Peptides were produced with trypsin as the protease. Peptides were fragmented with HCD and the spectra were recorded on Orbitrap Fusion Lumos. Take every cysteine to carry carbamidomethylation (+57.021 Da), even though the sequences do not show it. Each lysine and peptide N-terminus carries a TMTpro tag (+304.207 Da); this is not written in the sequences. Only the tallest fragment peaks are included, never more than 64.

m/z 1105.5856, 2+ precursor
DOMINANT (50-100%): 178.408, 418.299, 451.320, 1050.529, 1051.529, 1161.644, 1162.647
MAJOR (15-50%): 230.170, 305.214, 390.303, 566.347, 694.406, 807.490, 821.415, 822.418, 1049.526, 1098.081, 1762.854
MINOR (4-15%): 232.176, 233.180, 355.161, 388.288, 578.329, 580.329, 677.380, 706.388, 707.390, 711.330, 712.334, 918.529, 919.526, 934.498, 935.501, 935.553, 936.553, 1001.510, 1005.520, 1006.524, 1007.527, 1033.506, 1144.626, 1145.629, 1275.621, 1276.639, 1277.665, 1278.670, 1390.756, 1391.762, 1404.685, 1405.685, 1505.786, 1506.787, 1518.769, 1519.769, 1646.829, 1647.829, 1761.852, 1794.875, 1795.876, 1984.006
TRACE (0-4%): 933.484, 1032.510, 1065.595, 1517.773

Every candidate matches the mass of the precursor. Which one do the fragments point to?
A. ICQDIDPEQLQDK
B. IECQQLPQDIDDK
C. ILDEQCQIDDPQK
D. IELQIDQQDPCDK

A

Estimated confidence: secure, 99%
Peaks accounted for:
305.214 → whole tag
355.161 → internal PEQ
390.303 → a1
418.299 → b1
451.320 → y1
566.347 → y2
578.329 → b2
677.380 → y3-17
694.406 → y3
706.388 → b3
711.330 → internal PEQLQD
807.490 → y4
821.415 → b4
918.529 → y5-17
934.498 → b5
935.553 → y5
1049.526 → b6
1144.626 → y7-17
1145.629 → y7-17+i
1161.644 → y7
1275.621 → b8